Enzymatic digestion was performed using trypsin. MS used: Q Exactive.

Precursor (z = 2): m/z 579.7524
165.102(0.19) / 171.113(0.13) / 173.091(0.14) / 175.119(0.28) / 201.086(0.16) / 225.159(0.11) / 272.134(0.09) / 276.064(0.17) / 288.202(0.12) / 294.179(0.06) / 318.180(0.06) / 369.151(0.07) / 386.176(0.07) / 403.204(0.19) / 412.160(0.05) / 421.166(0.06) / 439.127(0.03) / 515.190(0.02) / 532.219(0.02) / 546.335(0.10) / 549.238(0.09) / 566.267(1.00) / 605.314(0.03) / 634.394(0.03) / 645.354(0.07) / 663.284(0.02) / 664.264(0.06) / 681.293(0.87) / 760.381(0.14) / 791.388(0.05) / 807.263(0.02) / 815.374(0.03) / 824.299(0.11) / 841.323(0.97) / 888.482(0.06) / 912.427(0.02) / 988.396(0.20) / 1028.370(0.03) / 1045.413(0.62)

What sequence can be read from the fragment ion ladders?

The precursor ion at m/z 579.7524 carries charge 2+, so its neutral mass is 1157.490 Da.

Starting from water plus a proton (19.018), the y series reads from the C-terminus:
y1 175.119: +156.101 = R
y3 403.204: +228.085 = possibly M + P, or N + N
y4 566.267: +163.063 = Y
y5 681.293: +115.026 = D
y6 841.323: +160.030 = C(+57.02)
y7 988.396: +147.073 = F
y8 1045.413: +57.017 = G
From the last y ion to the intact peptide (MH+): 113.08 = L/I

The b ions, taken from the N-terminus, build up from a proton (1.007):
b2 171.113: +170.106 = possibly A + V, or G + L/I
b3 318.180: +147.067 = F

Partial sequence: LGFC(+57.02)DY<gap 228.085>R. Any L could be I.

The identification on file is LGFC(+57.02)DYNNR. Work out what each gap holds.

228.085 Da is NN, whose residues add up to 228.086.
The peptide's calculated mass is 1157.492 Da.

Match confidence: 0.99
Fragment annotation:
b2	171.113
y1	175.119
y2-NH3	272.134
int(C(+57.02)D)	276.064
b3	318.180
y3-NH3	386.176
y3	403.204
y6-H2O 2+	412.160
y6 2+	421.166
int(C(+57.02)DY)	439.127
y4-NH3	549.238
y4	566.267
y5-H2O	663.284
y5-NH3	664.264
y5	681.293
y6-NH3	824.299
y6	841.323
y7	988.396
y8	1045.413